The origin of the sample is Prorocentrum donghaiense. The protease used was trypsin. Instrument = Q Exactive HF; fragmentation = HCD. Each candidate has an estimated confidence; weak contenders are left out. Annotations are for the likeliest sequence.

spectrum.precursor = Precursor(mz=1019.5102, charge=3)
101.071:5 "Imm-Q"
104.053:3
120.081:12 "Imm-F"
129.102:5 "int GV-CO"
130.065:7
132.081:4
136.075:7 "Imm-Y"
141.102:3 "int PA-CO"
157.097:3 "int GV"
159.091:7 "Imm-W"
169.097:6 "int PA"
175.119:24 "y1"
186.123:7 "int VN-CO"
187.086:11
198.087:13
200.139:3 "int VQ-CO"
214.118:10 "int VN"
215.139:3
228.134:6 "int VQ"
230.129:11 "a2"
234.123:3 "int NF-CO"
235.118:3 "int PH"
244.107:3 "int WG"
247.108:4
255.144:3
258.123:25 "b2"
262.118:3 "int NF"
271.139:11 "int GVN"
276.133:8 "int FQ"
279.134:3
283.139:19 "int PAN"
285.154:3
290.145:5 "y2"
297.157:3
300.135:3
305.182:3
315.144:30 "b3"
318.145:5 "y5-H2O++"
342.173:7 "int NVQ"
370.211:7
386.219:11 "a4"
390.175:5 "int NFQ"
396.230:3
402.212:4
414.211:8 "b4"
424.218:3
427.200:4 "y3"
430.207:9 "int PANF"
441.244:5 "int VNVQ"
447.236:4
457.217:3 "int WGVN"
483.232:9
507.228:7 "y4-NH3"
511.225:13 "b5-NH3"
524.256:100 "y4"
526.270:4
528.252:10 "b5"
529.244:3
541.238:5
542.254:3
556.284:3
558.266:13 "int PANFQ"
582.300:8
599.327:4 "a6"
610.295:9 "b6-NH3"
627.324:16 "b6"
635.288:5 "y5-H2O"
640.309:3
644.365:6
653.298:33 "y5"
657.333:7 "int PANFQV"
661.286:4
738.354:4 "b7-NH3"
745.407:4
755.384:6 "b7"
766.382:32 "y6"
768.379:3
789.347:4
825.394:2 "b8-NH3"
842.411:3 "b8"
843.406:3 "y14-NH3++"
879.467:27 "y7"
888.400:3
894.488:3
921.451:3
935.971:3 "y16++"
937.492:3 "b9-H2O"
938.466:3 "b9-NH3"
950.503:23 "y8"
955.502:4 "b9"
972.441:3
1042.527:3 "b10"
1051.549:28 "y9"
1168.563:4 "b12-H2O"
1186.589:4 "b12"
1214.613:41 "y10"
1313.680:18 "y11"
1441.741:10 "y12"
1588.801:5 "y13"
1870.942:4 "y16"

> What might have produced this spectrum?
AWGVNVQSLSGSPANFQVYTALLEPHDR
Confidence: 99%
Runners-up: none found